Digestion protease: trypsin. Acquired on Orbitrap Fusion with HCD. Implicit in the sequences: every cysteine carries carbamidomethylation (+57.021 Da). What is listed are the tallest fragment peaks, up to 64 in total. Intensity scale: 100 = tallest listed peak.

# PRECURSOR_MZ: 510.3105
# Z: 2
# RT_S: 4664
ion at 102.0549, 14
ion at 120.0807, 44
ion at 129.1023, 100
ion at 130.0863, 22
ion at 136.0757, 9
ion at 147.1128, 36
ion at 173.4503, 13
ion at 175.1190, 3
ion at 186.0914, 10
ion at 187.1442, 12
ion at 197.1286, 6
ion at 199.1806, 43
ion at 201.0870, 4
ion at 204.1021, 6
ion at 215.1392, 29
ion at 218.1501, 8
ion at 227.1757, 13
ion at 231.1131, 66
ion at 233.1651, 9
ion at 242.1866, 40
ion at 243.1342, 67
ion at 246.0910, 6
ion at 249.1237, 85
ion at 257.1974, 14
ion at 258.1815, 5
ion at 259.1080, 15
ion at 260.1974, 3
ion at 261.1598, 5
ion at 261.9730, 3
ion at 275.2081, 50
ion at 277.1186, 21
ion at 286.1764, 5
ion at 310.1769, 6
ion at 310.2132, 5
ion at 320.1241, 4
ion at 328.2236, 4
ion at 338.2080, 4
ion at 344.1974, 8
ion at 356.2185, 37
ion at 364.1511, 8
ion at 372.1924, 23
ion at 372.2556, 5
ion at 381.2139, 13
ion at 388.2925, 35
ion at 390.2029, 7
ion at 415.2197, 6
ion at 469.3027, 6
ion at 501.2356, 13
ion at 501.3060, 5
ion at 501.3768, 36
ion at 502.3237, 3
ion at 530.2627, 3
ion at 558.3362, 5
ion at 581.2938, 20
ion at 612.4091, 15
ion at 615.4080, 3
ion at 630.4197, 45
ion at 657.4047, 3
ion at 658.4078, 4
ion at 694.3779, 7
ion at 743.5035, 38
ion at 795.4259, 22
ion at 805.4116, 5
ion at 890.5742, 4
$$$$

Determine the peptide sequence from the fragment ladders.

Given a precursor m/z of 510.3105 and a charge of 2+, the neutral mass equals 1018.606 Da.

The y-ion series, read from the C-terminus, with a start of 19.018 (water plus a proton):
y1 147.1128: +128.0950 = K
y2 275.2081: +128.0953 = K
y3 388.2925: +113.0844 = L/I
y4 501.3768: +113.0843 = L/I
y5 630.4197: +129.0429 = E
y6 743.5035: +113.0838 = L/I
y7 890.5742: +147.0707 = F
Remaining mass between the last y ion and MH+: 129.04 = E

b series from the N-terminal end, starting value H+ (1.007):
b2 277.1186: +276.1113 = a gap consistent with E + F
b3 390.2029: +113.0843 = L/I

EFLEILKK matches; calculated mass 1018.606 Da. The ladders do not distinguish L from I.

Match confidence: 0.99
Peak identities: a1 at 102.0549 | imm(F) at 120.0807 | y1-18 at 129.1023 | y1-17 at 130.0863 | y1 at 147.1128 | internal IL-28 at 199.1806 | internal LE-28 at 215.1392 | internal IL at 227.1757 | internal FL-28 at 233.1651 | internal LK at 242.1866 | internal LE at 243.1342 | a2 at 249.1237 | y2-18 at 257.1974 | y2-17 at 258.1815 | b2-18 at 259.1080 | internal FL at 261.1598 | y2 at 275.2081 | b2 at 277.1186 | internal LEI-18 at 338.2080 | internal LEI at 356.2185 | b3-18 at 372.1924 | y6(2+) at 372.2556 | y3 at 388.2925 | b3 at 390.2029 | internal LEIL at 469.3027 | b4-18 at 501.2356 | precursor-18(2+) at 501.3060 | y4 at 501.3768 | y5-18 at 612.4091 | y5 at 630.4197 | y6 at 743.5035 | y7 at 890.5742